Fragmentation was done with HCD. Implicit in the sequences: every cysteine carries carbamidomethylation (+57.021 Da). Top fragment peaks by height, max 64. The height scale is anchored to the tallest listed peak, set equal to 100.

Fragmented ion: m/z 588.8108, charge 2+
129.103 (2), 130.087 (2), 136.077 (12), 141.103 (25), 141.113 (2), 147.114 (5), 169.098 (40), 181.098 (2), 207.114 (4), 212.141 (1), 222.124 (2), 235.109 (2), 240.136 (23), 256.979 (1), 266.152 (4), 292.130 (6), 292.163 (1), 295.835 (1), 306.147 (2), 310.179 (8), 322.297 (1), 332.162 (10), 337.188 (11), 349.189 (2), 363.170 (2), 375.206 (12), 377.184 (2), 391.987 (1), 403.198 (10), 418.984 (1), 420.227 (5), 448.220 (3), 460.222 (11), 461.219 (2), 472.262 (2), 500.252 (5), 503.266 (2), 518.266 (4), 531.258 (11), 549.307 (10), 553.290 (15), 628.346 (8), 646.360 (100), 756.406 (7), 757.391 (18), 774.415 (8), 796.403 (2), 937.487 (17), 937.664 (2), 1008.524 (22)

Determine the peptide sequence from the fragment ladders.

Taking the precursor at m/z 588.8108 with its charge of 2+, we get a neutral mass of 1175.607 Da.

The y ladder begins at 19.018 (water plus a proton) and is read from the C-terminus:
y1 147.114: +128.096 = K
y2 310.179: +163.065 = Y
y ion 549.307: +239.128 = a gap, left open
y ion 646.360: +97.053 = P
y ion 774.415: +128.055 = Q
y ion 937.487: +163.072 = Y
y ion 1008.524: +71.037 = A
Between the last y ion and the whole peptide (MH+): 168.09 = tentatively A + P, order unknown

Reading from the N-terminal end, the b series starts at a proton (1.007):
b2 169.098: +168.091 = tentatively A + P, order unknown
b3 240.136: +71.038 = A
b4 403.198: +163.062 = Y
b5 531.258: +128.060 = Q
b ion 796.403: +265.145 = tentatively H + K, order unknown
Subtract the last b ion from the whole peptide (MH+, less water): 362.20 = a gap, left open

Joining the ladders at b 796.403 and y 549.307: 168.09 = tentatively A + P, order unknown
Joining the ladders at b 796.403 and y 310.179: 71.04 = A

What the steps support is [gap 168.091]AYQP[gap 168.09]AYK; they leave the rest open.

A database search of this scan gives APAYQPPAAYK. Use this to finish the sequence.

Gap 168.091 -> AP (168.090)
Gap 168.09 -> PA (168.090)
Peptide mass: 1175.598 Da (calculated).

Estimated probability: 0.99
Interpreted peaks:
- y1, 147.114
- y2, 310.179
- y5, 549.307
- y6, 646.360
- y7, 774.415
- y8, 937.487
- y9, 1008.524
- y10^2+, 553.290
- b2, 169.098
- b3, 240.136
- b4, 403.198
- b5, 531.258
- b8, 796.403
- y1-18, 129.103
- y1-17, 130.087
- y7-17, 757.391
- b3-18, 222.124
- a2, 141.103
- a3, 212.141
- a4, 375.206
- a5, 503.266
- internal AY-28, 207.114
- internal AY, 235.109
- internal PPA, 266.152
- internal YQ, 292.130
- internal AAY, 306.147
- internal PAY, 332.162
- internal PPAA, 337.188
- internal AYQ, 363.170
- internal PAYQ, 460.222
- internal PPAAY, 500.252
- immonium Y, 136.077